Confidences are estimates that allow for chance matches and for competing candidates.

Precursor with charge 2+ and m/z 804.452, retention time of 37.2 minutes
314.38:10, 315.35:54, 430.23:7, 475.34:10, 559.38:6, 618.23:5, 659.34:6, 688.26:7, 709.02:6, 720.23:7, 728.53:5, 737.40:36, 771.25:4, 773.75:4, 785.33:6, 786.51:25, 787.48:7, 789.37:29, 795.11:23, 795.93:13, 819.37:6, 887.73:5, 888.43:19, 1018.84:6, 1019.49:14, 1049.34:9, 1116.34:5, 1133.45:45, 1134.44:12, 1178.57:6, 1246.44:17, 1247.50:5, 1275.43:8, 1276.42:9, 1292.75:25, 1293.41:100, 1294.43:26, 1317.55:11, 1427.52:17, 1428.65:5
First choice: K[Label:13C(6)]GVAINMVTEEDK[Label:13C(6)]R[Label:13C(6)]
Confidence: 0.99
Other candidates: none in contention
Modified residues: a heavy SILAC label on K1, a heavy SILAC label on K13 and a heavy SILAC label on R14
Chemical formula: C48[13C]18H116N20O23S
Calculated monoisotopic mass: 1606.8847 Da
Share of listed intensity explained: 83%
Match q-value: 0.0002
Source protein: Eukaryotic initiation factor 4A-I (Eif4a1, P60843)
Species: Mus musculus
Precursor neutral mass: 1606.889 Da
Residues the ladder does not order: none
Assigned peaks: 315.35 -> y2, 430.23 -> y3, 475.34 -> b5, 559.38 -> y4, 659.34 -> y11++, 688.26 -> y5, 709.02 -> y12++, 720.23 -> b7, 728.53 -> y13-H2O++, 737.40 -> y13++, 771.25 -> y6-H2O, 789.37 -> y6, 795.11 -> precursor-H2O++, 819.37 -> b8, 888.43 -> y7, 1019.49 -> y8, 1049.34 -> b10, 1116.34 -> y9-NH3, 1133.45 -> y9, 1134.44 -> y9 13C, 1178.57 -> b11, 1246.44 -> y10, 1247.50 -> y10 13C, 1275.43 -> b12-H2O, 1276.42 -> b12-NH3, 1293.41 -> b12, 1294.43 -> b12 13C, 1317.55 -> y11, 1427.52 -> b13, 1428.65 -> b13 13C

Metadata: The biological material was derived from Mus musculus. Recorded for this sample: strain: TtT/GF; material: cultured cells; silac mix: vehicle (light) and SB431542 TGFβ receptor I inhibitor (heavy); fraction: fraction 11. Enzymatic digestion was performed using trypsin. Instrument used: LTQ Orbitrap. MS2 resolution: low (0.5 m/z tolerance).